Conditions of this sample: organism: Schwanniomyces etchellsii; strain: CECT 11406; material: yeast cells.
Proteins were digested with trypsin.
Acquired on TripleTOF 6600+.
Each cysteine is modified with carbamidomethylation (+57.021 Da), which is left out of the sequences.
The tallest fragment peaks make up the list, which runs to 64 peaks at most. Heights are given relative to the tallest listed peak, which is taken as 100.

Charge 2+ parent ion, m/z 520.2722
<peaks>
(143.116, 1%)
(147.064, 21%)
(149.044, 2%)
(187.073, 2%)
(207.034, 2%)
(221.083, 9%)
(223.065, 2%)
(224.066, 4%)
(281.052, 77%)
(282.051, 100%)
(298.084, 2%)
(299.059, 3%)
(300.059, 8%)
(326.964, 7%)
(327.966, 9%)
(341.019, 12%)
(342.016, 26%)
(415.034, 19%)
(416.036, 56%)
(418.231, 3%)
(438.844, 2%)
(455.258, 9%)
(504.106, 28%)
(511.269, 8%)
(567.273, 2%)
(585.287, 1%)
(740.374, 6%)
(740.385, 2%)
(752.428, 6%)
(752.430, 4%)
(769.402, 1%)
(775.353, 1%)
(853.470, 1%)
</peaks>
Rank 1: ADTPTVPPNK
Est. probability: 0.90
Theoretical neutral mass: 1038.5346 Da
Precursor mass error: -4.5 ppm
Intensity explained: 7%
Bonds covered: 3 of 9
Neutral mass: 1038.530 Da
Order taken from the database: A1-D2, P4-V6, P7-K10
Fragment annotation: 187.073 (b2); 418.231 (y8-18^2); 455.258 (y4); 511.269 (parent-18^2); 567.273 (b6-18); 585.287 (b6); 752.430 (y7); 853.470 (y8)